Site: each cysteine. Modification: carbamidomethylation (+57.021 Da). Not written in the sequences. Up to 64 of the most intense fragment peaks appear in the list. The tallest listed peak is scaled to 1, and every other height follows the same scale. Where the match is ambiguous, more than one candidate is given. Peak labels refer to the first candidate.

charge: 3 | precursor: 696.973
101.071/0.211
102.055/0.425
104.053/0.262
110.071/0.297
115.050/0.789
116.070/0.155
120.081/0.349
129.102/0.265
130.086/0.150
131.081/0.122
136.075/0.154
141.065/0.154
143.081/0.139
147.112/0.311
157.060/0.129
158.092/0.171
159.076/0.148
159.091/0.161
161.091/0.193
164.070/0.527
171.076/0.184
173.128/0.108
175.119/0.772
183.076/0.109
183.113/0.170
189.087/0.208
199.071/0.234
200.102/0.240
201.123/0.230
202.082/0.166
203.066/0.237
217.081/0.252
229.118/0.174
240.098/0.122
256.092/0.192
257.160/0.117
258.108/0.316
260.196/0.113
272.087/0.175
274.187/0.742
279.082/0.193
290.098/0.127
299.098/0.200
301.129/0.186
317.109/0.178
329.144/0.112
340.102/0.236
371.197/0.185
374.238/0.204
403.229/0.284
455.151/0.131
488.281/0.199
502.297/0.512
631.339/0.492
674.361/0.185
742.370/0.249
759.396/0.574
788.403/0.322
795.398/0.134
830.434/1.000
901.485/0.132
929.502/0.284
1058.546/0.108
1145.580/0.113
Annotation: 101.071 Q immonium, 102.055 E immonium, 104.053 M immonium, 131.081 int(AS-CO), 141.065 int(AS-H2O), 158.092 y1-NH3+, 159.076 int(AS), 161.091 a2+, 171.076 b2-H2O+, 175.119 y1+, 189.087 b2+, 199.071 int(SE-H2O), 200.102 int(AQ), 201.123 int(EV-CO), 217.081 int(SE), 229.118 int(EV), 257.160 y2-NH3+, 258.108 b3-H2O+, 274.187 y2+, 279.082 int(MM(+15.99)), 329.144 int(AQE), 371.197 y6-H2O++, 403.229 y3+, 502.297 y4+, 631.339 y5+, 742.370 y6-NH3+, 759.396 y6+, 830.434 y7+, 929.502 y8+, 1058.546 y9+, 1145.580 y10+
Call: TSSMMM(+15.99)MGASEVAQEVEVR
Reliability: 0.35
Close rivals: TSSMMMM(+15.99)GASEVAQEVEVR (0.30); TSSMM(+15.99)MMGASEVAQEVEVR (0.25); TSSM(+15.99)MMMGASEVAQEVEVR (0.10)
Too few site-determining ions to place the modification firmly.

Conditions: The sample analysed here came from Rattus norvegicus. Sample conditions: method: nanoLC-MS/MS, data-dependent acquisition, label-free. Proteolysis was carried out with trypsin.